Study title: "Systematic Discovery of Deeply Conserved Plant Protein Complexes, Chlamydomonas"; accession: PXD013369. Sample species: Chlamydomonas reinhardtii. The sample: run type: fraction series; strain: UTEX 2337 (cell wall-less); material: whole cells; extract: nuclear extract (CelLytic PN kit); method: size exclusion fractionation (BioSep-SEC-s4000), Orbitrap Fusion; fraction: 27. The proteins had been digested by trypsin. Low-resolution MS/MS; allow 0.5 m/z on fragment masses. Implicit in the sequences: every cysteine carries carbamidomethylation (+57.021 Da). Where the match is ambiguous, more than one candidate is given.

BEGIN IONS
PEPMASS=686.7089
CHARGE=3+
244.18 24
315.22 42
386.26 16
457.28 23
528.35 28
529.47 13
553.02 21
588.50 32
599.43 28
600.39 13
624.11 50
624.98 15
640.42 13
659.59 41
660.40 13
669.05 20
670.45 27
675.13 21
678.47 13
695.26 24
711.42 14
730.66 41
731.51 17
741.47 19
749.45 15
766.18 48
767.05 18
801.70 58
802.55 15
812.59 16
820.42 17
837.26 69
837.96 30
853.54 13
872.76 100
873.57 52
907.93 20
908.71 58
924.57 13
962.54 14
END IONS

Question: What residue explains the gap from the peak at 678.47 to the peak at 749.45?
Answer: The distance between the peaks is 70.98, which fits the residue mass of alanine (A), 71.04.

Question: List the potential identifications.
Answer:
1. GPPAAAAAAAAAAAAAAAAAAAAAAPK - 99%

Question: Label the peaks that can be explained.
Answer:
244.18: y(2)+
315.22: y(3)+
386.26: y(4)+
457.28: y(5)+
528.35: y(6)+
529.47: y(6)+ isotope
553.02: b(15)++
588.50: b(16)++
599.43: y(7)+
600.39: y(7)+ isotope
624.11: b(17)++
659.59: b(18)++
670.45: y(8)+
678.47: b(9)+
730.66: b(20)++
741.47: y(9)+
749.45: b(10)+
766.18: b(21)++
801.70: b(22)++
812.59: y(10)+
820.42: b(11)+
837.26: b(23)++
872.76: b(24)++
907.93: b(25)++
962.54: b(13)+

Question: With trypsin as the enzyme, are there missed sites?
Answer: No site was missed.

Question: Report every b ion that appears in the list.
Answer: b9, b10, b11, b13, b15, b16, b17, b18, b20, b21, b22, b23, b24 and b25.